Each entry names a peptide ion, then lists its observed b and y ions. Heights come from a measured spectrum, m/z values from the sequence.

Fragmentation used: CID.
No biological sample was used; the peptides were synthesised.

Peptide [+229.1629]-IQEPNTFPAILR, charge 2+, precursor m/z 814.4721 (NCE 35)
288.203,20 = y2
343.254,280 = b1
401.287,10 = y3
471.313,330 = b2
472.324,80 = y4
569.377,180 = y5
579.319,10 = y10 2+
600.355,750 = b3
697.408,20 = b4
716.445,90 = y6
817.493,20 = y7
912.499,110 = b6
931.536,20 = y8
1028.589,1000 = y9
1059.567,290 = b7
1157.631,180 = y10
1227.657,70 = b9
1285.690,330 = y11
1340.741,70 = b10
1453.825,110 = b11

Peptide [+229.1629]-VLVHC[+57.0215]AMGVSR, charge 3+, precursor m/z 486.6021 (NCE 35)
175.119,40 = y1
262.151,30 = y2
310.663,40 = y6 2+
329.239,30 = b1
339.729,620 = b4 2+
361.219,50 = y3
390.678,210 = y7 2+
418.241,470 = y4
419.744,710 = b5 2+
442.323,220 = b2
455.263,730 = b6 2+
459.208,430 = y8 2+
508.742,40 = y9 2+
520.783,160 = b7 2+
541.391,1000 = b3
549.281,780 = y5
565.284,270 = y10 2+
598.828,40 = b9 2+
620.318,770 = y6
642.344,50 = b10 2+
678.450,330 = b4
780.349,730 = y7
917.408,20 = y8

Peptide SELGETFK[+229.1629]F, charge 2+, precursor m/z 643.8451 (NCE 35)
217.082,70 = b2
330.166,110 = b3
386.234,20 = y4 2+
387.187,50 = b4
450.755,40 = y5 2+
479.266,130 = y6 2+
516.230,220 = b5
523.344,480 = y2
535.808,450 = y7 2+
561.306,1000 = b8 2+
600.329,130 = y8 2+
617.278,190 = b6
670.413,430 = y3
764.346,160 = b7
771.460,530 = y4
900.503,100 = y5
957.524,260 = y6
1070.608,30 = y7
1121.604,10 = b8

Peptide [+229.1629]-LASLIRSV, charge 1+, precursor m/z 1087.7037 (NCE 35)
343.254,30 = b1
414.291,70 = b2
501.323,110 = b3
587.388,20 = y5
614.407,220 = b4
674.420,30 = y6
727.492,260 = b5
745.457,30 = y7
883.593,290 = b6
970.625,1000 = b7

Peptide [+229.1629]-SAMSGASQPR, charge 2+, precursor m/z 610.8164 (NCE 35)
175.119,80 = y1
272.172,280 = y2
317.202,160 = b1
388.239,180 = b2
400.230,70 = y3
417.200,20 = y8 2+
487.262,160 = y4
519.280,400 = b3
558.299,170 = y5
615.321,80 = y6
663.333,260 = b5
702.353,420 = y7
734.370,580 = b6
821.402,390 = b7
833.393,400 = y8
904.431,420 = y9
949.461,1000 = b8
1046.514,150 = b9

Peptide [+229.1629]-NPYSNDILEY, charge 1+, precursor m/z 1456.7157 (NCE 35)
604.329,80 = b3
691.361,70 = b4
805.404,100 = b5
920.431,1000 = b6
1016.457,30 = y8
1033.515,580 = b7
1113.510,160 = y9
1146.599,570 = b8
1275.642,970 = b9

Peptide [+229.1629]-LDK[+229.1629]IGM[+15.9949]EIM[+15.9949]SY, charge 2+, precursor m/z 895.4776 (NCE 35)
343.254,222 = b1
416.149,111 = y3
458.281,1000 = b2
493.326,56 = b5 2+
529.233,167 = y4
566.844,167 = b6 2+
631.365,389 = b7 2+
658.275,56 = y5
666.841,56 = y9 2+
687.907,778 = b8 2+
724.354,167 = y10 2+
761.425,1000 = b9 2+
805.311,778 = y6
815.539,333 = b3
928.623,389 = b4
975.416,56 = y8
985.645,111 = b5
1132.680,56 = b6
1261.723,111 = b7
1332.674,389 = y9
1374.807,167 = b8
1447.701,111 = y10